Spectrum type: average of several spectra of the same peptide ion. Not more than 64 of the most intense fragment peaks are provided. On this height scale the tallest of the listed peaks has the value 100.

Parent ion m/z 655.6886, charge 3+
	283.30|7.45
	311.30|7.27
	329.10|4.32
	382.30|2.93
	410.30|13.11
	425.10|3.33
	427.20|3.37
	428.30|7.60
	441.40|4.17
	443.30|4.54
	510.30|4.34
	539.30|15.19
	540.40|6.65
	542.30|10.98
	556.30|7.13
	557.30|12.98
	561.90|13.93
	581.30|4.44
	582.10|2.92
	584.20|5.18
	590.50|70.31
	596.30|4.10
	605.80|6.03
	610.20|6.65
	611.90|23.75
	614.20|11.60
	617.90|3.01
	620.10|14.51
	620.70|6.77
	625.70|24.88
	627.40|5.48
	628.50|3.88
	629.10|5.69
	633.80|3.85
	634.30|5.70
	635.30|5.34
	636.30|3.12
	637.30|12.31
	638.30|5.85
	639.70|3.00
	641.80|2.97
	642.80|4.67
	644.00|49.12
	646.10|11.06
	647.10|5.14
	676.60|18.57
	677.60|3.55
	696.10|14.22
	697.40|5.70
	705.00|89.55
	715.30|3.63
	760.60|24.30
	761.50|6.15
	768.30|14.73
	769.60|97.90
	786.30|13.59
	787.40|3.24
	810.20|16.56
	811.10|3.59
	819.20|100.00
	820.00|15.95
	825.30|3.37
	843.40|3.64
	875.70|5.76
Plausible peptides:
1) GGTIVEGTAGNTGIGLAHIAR, probability 0.90
Elemental formula: C83H141N27O28; Intensity explained: 63%; Backbone bonds with an ion: 7 of 20; Species: Schizosaccharomyces pombe
Fragment assignments:
	283.30|7.45 [?]
	311.30|7.27 [?]
	329.10|4.32 [b4]
	382.30|2.93 [?]
	410.30|13.11 [b5-18]
	425.10|3.33 [?]
	427.20|3.37 [?]
	428.30|7.60 [b5]
	441.40|4.17 [?]
	443.30|4.54 [?]
	510.30|4.34 [?]
	539.30|15.19 [b6-18]
	540.40|6.65 [b6-18 13C]
	542.30|10.98 [?]
	556.30|7.13 [?]
	557.30|12.98 [b6]
	561.90|13.93 [y11^2]
	581.30|4.44 [?]
	582.10|2.92 [?]
	584.20|5.18 [?]
	590.50|70.31 [y12^2]
	596.30|4.10 [b7-18]
	605.80|6.03 [?]
	610.20|6.65 [?]
	611.90|23.75 [?]
	614.20|11.60 [b7]
	617.90|3.01 [?]
	620.10|14.51 [?]
	620.70|6.77 [?]
	625.70|24.88 [y13^2]
	627.40|5.48 [?]
	628.50|3.88 [?]
	629.10|5.69 [?]
	633.80|3.85 [?]
	634.30|5.70 [?]
	635.30|5.34 [?]
	636.30|3.12 [?]
	637.30|12.31 [?]
	638.30|5.85 [?]
	639.70|3.00 [?]
	641.80|2.97 [?]
	642.80|4.67 [?]
	644.00|49.12 [?]
	646.10|11.06 [?]
	647.10|5.14 [?]
	676.60|18.57 [y14^2]
	677.60|3.55 [?]
	696.10|14.22 [?]
	697.40|5.70 [?]
	705.00|89.55 [y15^2]
	715.30|3.63 [b8]
	760.60|24.30 [y16-18^2]
	761.50|6.15 [?]
	768.30|14.73 [b9-18]
	769.60|97.90 [y16^2]
	786.30|13.59 [b9]
	787.40|3.24 [b9 13C]
	810.20|16.56 [?]
	811.10|3.59 [?]
	819.20|100.00 [y17^2]
	820.00|15.95 [?]
	825.30|3.37 [?]
	843.40|3.64 [b10]
	875.70|5.76 [?]

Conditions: The biological source of the sample is Schizosaccharomyces pombe. The data were collected using CID fragmentation. Fragment masses are of low resolution, good to about 0.5 m/z.